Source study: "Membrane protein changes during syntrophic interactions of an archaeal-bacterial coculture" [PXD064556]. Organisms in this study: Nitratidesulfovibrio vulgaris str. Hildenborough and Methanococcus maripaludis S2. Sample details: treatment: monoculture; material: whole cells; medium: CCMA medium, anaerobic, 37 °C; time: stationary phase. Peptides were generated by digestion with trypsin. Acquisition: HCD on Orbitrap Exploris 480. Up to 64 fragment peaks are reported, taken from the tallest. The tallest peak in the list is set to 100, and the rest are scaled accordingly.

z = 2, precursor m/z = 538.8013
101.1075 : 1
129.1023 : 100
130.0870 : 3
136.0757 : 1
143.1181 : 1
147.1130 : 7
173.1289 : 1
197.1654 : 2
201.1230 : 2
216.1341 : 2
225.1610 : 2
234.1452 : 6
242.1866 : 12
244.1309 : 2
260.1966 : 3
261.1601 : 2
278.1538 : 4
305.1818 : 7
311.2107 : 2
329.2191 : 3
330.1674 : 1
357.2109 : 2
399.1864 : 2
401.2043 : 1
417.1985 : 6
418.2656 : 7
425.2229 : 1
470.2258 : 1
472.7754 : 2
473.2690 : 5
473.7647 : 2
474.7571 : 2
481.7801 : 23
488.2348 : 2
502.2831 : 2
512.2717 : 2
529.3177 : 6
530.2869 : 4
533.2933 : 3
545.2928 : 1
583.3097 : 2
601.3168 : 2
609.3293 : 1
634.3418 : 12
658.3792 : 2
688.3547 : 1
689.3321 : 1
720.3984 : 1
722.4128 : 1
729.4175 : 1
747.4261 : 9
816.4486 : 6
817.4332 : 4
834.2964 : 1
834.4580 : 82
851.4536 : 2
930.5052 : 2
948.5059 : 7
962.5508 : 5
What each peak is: 147.1130 = y1 +K, 260.1966 = y2 +I, 609.3293 = y5 +YGE, 722.4128 = y6 +L, 851.4536 = y7 +E, 948.5059 = y8 +P, 474.7571 = y8(2+), 688.3547 = b6, 930.5052 = b8 +EI, 129.1023 = y1-H2O, 130.0870 = y1-NH3, 101.1075 = a1, 530.2869 = parent-NH3(2+), 136.0757 = imm Y
Peptide call: KPELYGEIK
Certainty: very likely, 90%
Modified residues: none | Formula: C50H81N11O15 | Explained intensity: 35% | Bonds covered: 7 of 8 | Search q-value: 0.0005 | Taxon: Methanococcus maripaludis | Neutral mass: 1075.588 Da | Stretches of unproven order: Y5-G6
Further peaks fit a co-eluting peptide: IKSITDIASK, charge 2, m/z 538.32; its peaks: 234.1452 = y2, 242.1866 = b2, 305.1818 = y3, 329.2191 = b3, 418.2656 = y4, 533.2933 = y5, 634.3418 = y6, 658.3792 = b6, 747.4261 = y7, 834.4580 = y8, 962.5508 = y9